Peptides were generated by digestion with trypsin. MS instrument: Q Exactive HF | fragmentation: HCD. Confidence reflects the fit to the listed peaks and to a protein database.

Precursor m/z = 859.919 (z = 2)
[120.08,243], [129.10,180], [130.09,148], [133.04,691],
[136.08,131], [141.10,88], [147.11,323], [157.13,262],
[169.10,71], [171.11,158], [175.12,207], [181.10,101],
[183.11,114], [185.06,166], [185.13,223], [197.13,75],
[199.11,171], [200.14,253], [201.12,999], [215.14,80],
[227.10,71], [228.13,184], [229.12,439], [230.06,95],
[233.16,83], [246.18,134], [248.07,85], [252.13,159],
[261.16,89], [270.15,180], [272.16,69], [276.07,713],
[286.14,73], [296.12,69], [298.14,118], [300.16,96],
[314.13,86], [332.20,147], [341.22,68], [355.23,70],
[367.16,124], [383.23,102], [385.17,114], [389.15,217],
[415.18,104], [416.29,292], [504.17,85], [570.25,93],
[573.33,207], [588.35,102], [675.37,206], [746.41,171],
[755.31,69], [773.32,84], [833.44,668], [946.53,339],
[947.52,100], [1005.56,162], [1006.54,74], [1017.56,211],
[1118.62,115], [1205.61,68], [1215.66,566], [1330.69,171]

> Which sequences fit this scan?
{"DLC(+57.02)DPTAISASGDGLVK": "99%"}

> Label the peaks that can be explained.
129.10 is y1-H2O; 130.09 is y1-NH3; 133.04 is immonium C(cam); 147.11 is y1; 157.13 is internal AI-CO; 171.11 is internal GL; 181.10 is internal PT-H2O; 185.13 is internal AI; 199.11 is internal PT; 201.12 is a2; 229.12 is b2; 246.18 is y2; 248.07 is internal C(+57.02)D-CO; 252.13 is internal PTA-H2O; 270.15 is internal PTA; 276.07 is internal C(+57.02)D; 286.14 is internal DGL; 296.12 is internal DPT-H2O; 314.13 is internal DPT; 383.23 is internal PTAI; 385.17 is internal DPTA; 389.15 is b3; 416.29 is y4; 504.17 is b4; 675.37 is y7; 746.41 is y8; 755.31 is b7-H2O; 773.32 is b7; 833.44 is y9; 946.53 is y10; 1017.56 is y11; 1118.62 is y12; 1215.66 is y13; 1330.69 is y14

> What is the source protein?
Calponin-homology (CH) domain-containing protein (fln-1, U4PBJ9, Caenorhabditis elegans), residues 2041 to 2057.